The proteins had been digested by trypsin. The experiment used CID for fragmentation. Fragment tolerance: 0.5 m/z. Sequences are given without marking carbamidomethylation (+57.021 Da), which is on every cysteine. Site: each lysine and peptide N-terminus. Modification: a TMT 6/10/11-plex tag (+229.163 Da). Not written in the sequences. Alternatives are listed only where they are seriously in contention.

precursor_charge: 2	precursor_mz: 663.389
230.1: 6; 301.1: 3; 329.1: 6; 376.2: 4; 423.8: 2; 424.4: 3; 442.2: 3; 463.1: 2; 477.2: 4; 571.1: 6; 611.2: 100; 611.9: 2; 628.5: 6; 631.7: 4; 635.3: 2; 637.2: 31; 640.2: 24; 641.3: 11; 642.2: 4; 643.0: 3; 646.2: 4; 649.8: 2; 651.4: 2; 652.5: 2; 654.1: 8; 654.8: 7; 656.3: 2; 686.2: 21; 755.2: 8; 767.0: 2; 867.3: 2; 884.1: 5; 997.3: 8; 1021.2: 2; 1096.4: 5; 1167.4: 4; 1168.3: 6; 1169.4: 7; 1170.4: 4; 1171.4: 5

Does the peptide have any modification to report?
No, there is none to report.

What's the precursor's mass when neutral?
The calculation (m/z − 1.00728) × 2 returns 1324.763 Da.

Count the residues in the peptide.
Number of residues: 7.

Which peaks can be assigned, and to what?
640.2 y3 | 686.2 b4 | 641.3 y3 M+1 | 997.3 y6 | 755.2 y4 | 329.1 b1 | 571.1 b3 | 376.2 y1 | 477.2 y2 | 442.2 b2 | 301.1 a1 | 867.3 y5-17

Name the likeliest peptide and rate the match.
1. VLEDYTK [0.99]

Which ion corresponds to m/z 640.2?
m/z 640.2 is y3: the last 3 residues (YTK), charge 1+.